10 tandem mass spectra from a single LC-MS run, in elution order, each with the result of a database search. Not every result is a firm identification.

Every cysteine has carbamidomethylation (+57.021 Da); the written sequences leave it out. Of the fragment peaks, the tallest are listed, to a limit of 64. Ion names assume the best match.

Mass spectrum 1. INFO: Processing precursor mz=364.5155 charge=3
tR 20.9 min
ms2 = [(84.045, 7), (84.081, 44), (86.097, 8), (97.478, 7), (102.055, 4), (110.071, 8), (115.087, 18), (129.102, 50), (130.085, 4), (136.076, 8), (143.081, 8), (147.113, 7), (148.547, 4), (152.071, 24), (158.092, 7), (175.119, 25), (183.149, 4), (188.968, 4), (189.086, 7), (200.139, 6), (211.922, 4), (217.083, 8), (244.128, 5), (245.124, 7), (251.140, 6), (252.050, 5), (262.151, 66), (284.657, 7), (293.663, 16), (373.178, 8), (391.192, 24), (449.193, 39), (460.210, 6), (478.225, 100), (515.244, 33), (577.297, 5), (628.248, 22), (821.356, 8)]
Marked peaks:
y1 +R	175.119
y2 +S	262.151
y3 +E	391.192
y4 +S	478.225
y5 +V	577.297
y7 +DE	821.356
b2 +AA	143.081
b5 +KDE	515.244
y1-NH3	158.092
y2-NH3	245.124
y3-H2O	373.178
y4-H2O	460.210
a2	115.087
internal SE-CO	189.086
internal AK	200.139
internal SE	217.083
internal KD	244.128
imm E-H2O	84.045
imm K-NH3	84.081
imm E	102.055
Matches:
#1 AAKDEVSESR 99%
Elemental formula: C43H74N14O19; Bond coverage: 7 of 9; Species: Mus musculus

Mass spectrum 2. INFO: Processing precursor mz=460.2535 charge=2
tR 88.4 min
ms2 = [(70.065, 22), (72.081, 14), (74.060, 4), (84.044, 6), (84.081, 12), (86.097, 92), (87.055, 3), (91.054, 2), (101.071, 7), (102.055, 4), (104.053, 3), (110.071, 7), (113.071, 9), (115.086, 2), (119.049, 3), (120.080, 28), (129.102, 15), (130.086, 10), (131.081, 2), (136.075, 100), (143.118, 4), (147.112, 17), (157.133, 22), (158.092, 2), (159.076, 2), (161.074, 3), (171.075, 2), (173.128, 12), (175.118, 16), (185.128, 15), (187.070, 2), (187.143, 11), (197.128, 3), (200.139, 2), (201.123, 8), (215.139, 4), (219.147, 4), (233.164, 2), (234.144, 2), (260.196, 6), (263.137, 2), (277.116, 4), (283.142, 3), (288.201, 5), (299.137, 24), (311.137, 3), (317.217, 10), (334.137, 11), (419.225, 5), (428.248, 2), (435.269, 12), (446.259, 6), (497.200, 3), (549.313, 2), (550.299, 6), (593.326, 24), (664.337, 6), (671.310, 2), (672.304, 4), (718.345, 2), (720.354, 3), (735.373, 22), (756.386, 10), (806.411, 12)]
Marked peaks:
y1 +R	175.118
y2 +L	288.201
y3 +F	435.269
y4 +D	550.299
y5 +N	664.337
y6 +A	735.373
y7 +A	806.411
b2 +LA	185.128
y1-NH3	158.092
y6-NH3	718.345
a2	157.133
imm L/I	86.097
imm N	87.055
imm F	120.080
Matches:
#1 LAANDFLR 99%
Elemental formula: C41H66N12O12; Bond coverage: 7 of 7; Species: Mus musculus
Likely interfering peptide: YYFEGIK (2+, m/z 460.23): y1 147.112, y2 260.196, y3 317.217, y4 446.259, y5 593.326, y6 756.386

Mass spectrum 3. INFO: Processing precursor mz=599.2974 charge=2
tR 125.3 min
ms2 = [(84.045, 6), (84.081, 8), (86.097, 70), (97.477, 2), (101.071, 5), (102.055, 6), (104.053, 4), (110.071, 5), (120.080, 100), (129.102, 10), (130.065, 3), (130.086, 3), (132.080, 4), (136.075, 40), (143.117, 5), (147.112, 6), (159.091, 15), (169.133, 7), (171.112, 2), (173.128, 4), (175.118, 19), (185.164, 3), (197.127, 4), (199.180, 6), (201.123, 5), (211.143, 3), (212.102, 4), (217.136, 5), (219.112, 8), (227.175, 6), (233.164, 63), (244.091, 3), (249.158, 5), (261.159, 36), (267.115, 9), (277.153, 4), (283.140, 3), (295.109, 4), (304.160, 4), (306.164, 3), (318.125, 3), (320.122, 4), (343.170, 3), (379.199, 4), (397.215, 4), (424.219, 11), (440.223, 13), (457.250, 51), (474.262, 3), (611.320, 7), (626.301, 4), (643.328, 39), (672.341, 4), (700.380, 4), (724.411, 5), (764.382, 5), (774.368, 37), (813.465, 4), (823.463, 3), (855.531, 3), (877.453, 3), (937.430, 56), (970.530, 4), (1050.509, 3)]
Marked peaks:
y1 +R	175.118
y4 +PNA	457.250
y5 +W	643.328
y6 +M	774.368
y7 +Y	937.430
y8 +L	1050.509
b2 +FL	261.159
b3 +Y	424.219
y3-NH3	343.170
y4-NH3	440.223
y5-NH3	626.301
a2	233.164
internal PN	212.102
internal LY-CO	249.158
internal YM-CO	267.115
internal LY	277.153
internal PNA	283.140
internal YM	295.109
internal MW	318.125
imm L/I	86.097
imm M	104.053
imm F	120.080
imm Y	136.075
imm W	159.091
Matches:
#1 FLYMWPNAR 99%
Elemental formula: C58H80N14O12S; Bond coverage: 6 of 8; Species: Mus musculus

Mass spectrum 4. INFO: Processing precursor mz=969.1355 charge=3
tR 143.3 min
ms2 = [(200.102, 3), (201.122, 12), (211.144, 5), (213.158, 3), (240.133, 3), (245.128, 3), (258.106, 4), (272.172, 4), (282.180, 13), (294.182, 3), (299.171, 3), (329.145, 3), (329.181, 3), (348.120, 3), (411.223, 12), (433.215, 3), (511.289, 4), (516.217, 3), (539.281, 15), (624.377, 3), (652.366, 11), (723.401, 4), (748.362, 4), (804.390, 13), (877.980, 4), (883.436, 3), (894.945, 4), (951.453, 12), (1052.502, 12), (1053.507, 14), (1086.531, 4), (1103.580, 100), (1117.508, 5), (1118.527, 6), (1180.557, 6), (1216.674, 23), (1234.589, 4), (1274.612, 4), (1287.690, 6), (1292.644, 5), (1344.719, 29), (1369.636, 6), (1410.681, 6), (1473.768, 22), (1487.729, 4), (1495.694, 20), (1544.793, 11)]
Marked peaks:
y7	804.390
y8 +F	951.453
y9 +T	1052.502
y10 +Q	1180.557
y13 +PFA	1495.694
y13^2	748.362
y16^2 +PPV	894.945
b10	1117.508
b13 +PPV	1410.681
y11-NH3	1234.589
a2	201.122
a3	329.181
internal PPV	294.182
internal LQG	299.171
y9 isotope	1053.507
Matches:
#1 DLQGM(ox)EGEKLPPVPFAQTFGTNLEDR 60%
Likely interfering peptide: IAPLAEGALPYNLAELQR (2+, m/z 970.04): b3 282.180, b7 652.366, b8 723.401, y9 1103.580, y10 1216.674, y12 1344.719, y13 1473.768, y14 1544.793

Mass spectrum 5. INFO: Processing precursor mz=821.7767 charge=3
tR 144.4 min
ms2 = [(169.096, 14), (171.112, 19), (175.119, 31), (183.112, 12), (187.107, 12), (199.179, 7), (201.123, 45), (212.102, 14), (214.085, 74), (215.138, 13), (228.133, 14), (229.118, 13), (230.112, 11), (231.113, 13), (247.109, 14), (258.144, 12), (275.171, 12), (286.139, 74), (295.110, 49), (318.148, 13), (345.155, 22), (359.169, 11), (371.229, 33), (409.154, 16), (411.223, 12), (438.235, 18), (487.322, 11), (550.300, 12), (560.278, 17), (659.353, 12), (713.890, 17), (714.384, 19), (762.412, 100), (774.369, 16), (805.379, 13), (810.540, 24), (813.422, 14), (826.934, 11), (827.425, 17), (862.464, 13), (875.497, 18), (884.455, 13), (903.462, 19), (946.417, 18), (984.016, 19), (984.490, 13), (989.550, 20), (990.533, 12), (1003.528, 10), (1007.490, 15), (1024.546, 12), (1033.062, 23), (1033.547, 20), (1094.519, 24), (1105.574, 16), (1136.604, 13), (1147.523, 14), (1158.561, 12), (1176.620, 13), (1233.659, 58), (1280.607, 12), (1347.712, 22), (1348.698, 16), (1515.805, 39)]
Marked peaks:
y4	487.322
y7 +PLL	810.540
y13	1515.805
y14^2 +H	826.934
b2 +LG	171.112
b3 +D	286.139
y18-NH3^2	1024.546
a3	258.144
Matches:
#1 LGDIVEIAHPNDEYSPLLLQVK 85%
#2 LGDIVEIAHPNDEYSPLLLVQK 5%
Elemental formula: C112H179N27O35; Bond coverage: 6 of 21; Species: Mus musculus
Likely interfering peptide: FM(ox)NPFNLPNLYQK (2+, m/z 821.41): y2 275.171, b2 295.110, b3 409.154, y3 438.235, y6 762.412, y7 875.497, y9 1136.604, y10 1233.659

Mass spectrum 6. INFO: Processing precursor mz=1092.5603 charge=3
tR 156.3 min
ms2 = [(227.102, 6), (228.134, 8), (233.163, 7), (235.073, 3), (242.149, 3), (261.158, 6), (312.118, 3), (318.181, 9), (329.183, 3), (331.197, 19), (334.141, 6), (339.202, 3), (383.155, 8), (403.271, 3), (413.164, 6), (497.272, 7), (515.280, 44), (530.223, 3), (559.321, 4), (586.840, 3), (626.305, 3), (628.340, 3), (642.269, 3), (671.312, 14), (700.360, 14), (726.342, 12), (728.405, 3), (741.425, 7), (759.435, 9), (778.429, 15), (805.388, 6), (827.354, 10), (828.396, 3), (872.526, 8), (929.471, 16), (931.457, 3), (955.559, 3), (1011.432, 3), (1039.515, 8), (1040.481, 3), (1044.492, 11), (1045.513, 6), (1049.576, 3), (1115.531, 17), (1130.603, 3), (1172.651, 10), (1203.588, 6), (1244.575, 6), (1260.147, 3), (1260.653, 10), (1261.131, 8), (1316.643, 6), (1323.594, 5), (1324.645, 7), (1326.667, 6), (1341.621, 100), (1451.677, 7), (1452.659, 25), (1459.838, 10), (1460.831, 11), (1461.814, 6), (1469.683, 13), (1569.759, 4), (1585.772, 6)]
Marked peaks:
y3 +PSK	331.197
y5 +PS	515.280
y7 +GQ	700.360
y9 +TQ	929.471
y10 +D	1044.492
y11 +A	1115.531
y12 +E	1244.575
y13 +P	1341.621
y13^2	671.312
y14 +Q	1469.683
y16^2 +SV	828.396
b2 +LF	261.158
b3 +G	318.181
b6 +LGA	559.321
b8 +SL	759.435
b9 +L	872.526
b12 +TQA	1172.651
y5-H2O	497.272
y6-NH3	626.305
y14-H2O	1451.677
y14-NH3	1452.659
y14-H2O^2	726.342
b7-H2O	628.340
b8-H2O	741.425
b10-H2O	955.559
a2	233.163
internal PE	227.102
internal VQ	228.134
internal M(ox)S	235.073
internal LGA	242.149
internal LGAS	329.183
internal M(ox)SV	334.141
internal PEAD	413.164
internal PEADTQ	642.269
Matches:
#1 LFGLGASLLTQASTLM(ox)SVQPEADTQGQPSPSK 90%
Elemental formula: C141H231N37O50S; Bond coverage: 16 of 31; Species: Mus musculus

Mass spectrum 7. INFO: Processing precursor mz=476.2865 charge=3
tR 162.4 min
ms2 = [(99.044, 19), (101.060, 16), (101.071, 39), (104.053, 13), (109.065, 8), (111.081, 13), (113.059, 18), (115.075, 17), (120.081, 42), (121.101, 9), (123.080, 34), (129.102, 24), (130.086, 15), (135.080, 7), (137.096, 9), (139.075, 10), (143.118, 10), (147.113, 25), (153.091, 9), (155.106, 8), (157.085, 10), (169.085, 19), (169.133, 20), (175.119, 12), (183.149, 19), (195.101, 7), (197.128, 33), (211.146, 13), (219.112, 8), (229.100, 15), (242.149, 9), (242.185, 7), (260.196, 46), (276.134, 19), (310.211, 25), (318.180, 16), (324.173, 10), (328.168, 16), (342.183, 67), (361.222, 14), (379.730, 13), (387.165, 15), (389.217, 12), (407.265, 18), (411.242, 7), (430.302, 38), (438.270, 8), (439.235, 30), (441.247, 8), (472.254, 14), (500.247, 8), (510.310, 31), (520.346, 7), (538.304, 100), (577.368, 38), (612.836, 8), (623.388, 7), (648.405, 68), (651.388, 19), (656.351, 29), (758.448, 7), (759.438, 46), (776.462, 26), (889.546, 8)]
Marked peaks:
y1 +K	147.113
y2 +L	260.196
y4 +GI	430.302
y5 +F	577.368
y6 +A	648.405
y7 +Q	776.462
y8 +I	889.546
b2 +MP	229.100
b3 +I	342.183
b4 +P	439.235
b5 +V	538.304
b6 +I	651.388
y1-H2O	129.102
y1-NH3	130.086
y2-H2O	242.185
y7-NH3	759.438
b3-H2O	324.173
a4	411.242
a5	510.310
internal PV-CO	169.133
internal PI-CO	183.149
internal PV	197.128
internal PI	211.146
internal AF	219.112
internal IQ	242.149
internal AFG	276.134
internal IPV	310.211
internal FGI	318.180
internal AFGI	389.217
internal PIPV	407.265
internal PVIQ	438.270
internal PIPVI	520.346
imm Q	101.071
imm M	104.053
imm F	120.081
Matches:
#1 MPIPVIQAFGILK 99%
Elemental formula: C69H115N15O15S; Bond coverage: 10 of 12; Species: Mus musculus

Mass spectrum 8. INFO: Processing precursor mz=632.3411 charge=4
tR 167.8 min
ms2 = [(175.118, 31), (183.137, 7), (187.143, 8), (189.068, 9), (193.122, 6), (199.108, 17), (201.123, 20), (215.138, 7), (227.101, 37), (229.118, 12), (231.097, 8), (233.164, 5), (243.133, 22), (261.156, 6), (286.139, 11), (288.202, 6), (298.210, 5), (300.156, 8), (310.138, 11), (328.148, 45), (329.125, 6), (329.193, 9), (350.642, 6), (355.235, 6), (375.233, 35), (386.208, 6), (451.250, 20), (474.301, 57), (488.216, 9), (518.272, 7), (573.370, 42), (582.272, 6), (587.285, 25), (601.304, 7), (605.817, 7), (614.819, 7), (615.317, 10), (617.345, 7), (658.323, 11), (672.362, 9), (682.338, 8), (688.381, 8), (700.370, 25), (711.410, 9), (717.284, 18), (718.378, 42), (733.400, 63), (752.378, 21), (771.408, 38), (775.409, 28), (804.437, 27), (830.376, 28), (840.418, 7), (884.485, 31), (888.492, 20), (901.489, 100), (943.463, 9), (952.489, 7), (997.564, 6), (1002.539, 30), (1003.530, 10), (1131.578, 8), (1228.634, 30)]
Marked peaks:
y1 +R	175.118
y2 +L	288.202
y3 +S	375.233
y4 +V	474.301
y5 +V	573.370
y6 +C	733.400
y7 +A	804.437
y8 +P	901.489
y8^2	451.250
y9 +T	1002.539
y10 +E	1131.578
y11 +P	1228.634
y11^2	614.819
b2 +MG	189.068
b5 +VEA	488.216
b6 +V	587.285
b7 +I	700.370
b8 +A	771.408
b9 +L	884.485
b10 +L	997.564
y11-H2O^2	605.817
internal TP	199.108
internal SL	201.123
internal LE-CO	215.138
internal PE	227.101
internal VE	229.118
internal ET	231.097
internal LE	243.133
internal GVE	286.139
internal IAL	298.210
internal VEA	300.156
internal TPE-H2O	310.138
internal TPE	328.148
internal PAC	329.125
internal AVIA	355.235
y11^2 isotope	615.317
Matches:
#1 MGVEAVIALLEATPETPACVVSLR 99%
Elemental formula: C110H188N28O35S2; Bond coverage: 18 of 23; Species: Mus musculus

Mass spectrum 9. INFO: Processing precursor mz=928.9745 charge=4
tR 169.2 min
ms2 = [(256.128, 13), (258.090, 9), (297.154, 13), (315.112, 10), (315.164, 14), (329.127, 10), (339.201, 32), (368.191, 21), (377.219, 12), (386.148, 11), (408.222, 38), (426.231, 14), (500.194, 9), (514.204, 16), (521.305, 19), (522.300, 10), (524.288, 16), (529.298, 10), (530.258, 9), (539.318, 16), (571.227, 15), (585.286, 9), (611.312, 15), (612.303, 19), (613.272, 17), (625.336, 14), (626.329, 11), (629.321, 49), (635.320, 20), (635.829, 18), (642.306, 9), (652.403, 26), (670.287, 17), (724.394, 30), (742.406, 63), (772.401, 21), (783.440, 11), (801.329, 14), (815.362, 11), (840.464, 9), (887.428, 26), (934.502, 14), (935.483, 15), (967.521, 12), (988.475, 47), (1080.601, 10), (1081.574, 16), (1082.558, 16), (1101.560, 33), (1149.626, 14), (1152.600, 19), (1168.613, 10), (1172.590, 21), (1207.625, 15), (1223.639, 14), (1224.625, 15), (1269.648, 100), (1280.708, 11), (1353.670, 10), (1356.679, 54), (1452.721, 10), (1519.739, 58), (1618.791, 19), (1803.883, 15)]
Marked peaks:
y3 +MVK	377.219
y4 +F	524.288
y5 +T	625.336
y6 +F	772.401
y7 +D	887.428
y8 +T	988.475
y9 +L	1101.560
y10 +A	1172.590
y11 +P	1269.648
y11^2	635.320
y12 +S	1356.679
y13 +Y	1519.739
y14 +V	1618.791
y17 +GGA	1803.883
b3 +NVT	315.164
b6 +ASG	530.258
b7 +V	629.321
b8 +I	742.406
b10 +PQ	967.521
b11 +I	1080.601
b13 +SL	1280.708
y11-H2O^2	626.329
b3-H2O	297.154
b4-H2O	368.191
b7-H2O	611.312
b7-NH3	612.303
b8-H2O	724.394
b12-H2O	1149.626
internal SPA	256.128
internal PC	258.090
internal GPC	315.112
internal PCA	329.127
internal IPQ	339.201
internal GPCA	386.148
internal PQIS	426.231
internal PCAGGA	514.204
internal PQISL	539.318
internal PQISLI	652.403
Matches:
#1 NVTASGVIPQISLIMGPCAGGAVYSPALTDFTFMVK 99%
Elemental formula: C167H266N40O49S3; Bond coverage: 20 of 35; Species: Mus musculus

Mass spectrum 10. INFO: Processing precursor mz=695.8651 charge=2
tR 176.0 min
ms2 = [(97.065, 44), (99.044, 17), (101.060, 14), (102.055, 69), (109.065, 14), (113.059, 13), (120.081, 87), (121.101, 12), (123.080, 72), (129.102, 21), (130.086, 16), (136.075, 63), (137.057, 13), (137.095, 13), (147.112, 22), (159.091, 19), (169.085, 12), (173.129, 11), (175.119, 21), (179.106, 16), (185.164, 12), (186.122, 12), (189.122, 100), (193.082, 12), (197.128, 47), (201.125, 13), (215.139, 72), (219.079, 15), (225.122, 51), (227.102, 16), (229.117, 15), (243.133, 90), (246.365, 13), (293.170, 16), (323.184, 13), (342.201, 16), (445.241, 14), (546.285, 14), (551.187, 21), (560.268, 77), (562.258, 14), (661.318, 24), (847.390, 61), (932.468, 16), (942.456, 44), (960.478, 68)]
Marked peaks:
y2 +LG	189.122
b5	546.285
b6 +D	661.318
b7 +W	847.390
b8 +L	960.478
b8-H2O	942.456
internal PSLF	445.241
internal PSLFD	560.268
imm E	102.055
imm F	120.081
imm W	159.091
Matches:
#1 TPSLFDWLLELG 90%
Elemental formula: C67H99N13O19; Bond coverage: 5 of 11; Species: Mus musculus

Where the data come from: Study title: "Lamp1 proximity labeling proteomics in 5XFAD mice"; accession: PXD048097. Derived from Mus musculus. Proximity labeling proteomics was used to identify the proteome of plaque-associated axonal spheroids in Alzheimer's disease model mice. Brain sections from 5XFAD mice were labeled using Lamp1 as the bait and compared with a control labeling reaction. Sample conditions: treatment: proximity labeling with Lamp1 bait. Proteins were cut into peptides with trypsin. Fragmentation: HCD; instrument: Q Exactive.